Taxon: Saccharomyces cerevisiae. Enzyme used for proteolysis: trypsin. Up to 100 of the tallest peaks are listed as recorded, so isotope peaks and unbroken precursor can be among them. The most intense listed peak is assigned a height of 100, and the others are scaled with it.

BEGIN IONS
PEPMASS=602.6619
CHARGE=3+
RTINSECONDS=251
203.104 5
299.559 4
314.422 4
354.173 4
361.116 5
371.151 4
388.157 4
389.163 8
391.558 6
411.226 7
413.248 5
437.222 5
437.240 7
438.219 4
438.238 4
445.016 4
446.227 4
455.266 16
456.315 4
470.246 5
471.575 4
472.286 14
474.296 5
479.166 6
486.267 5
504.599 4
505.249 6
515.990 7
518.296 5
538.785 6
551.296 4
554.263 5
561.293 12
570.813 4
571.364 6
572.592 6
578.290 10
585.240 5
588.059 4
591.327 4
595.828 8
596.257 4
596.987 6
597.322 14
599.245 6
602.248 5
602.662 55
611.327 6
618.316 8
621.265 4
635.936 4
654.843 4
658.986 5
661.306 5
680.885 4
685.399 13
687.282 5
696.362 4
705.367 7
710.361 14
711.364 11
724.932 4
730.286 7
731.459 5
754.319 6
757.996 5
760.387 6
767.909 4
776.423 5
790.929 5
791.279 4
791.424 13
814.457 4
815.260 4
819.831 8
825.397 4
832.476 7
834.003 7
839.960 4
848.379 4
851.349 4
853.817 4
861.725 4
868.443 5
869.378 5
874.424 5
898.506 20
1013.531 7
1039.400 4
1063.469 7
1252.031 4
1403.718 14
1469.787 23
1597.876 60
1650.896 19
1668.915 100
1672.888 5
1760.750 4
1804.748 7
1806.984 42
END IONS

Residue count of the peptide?
The peptide is 16 residues long.

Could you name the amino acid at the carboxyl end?
The residue is arginine (R).

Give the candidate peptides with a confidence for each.
HAKSNRVDNVNVSPLR, secure

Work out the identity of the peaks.
b8-NH3²⁺ at 446.23; y4-NH3 at 455.27; y4 at 472.29; b10²⁺ at 561.29; y5 at 571.36; p-NH3³⁺ at 596.99; p³⁺ at 602.66; b11²⁺ at 618.32; y6 at 685.40; b7-NH3 at 776.42; y14-NH3²⁺ at 790.93; y8 at 898.51; y9 at 1013.53; b13-H2O at 1403.72; y13 at 1469.79; y14 at 1597.88; y15-H2O at 1650.90; y15 at 1668.92

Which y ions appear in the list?
y4, y5, y6, y8, y9, y13, y14 and y15.

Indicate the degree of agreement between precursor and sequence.
We calculate m/z 602.6625, so the error is -1.0 ppm.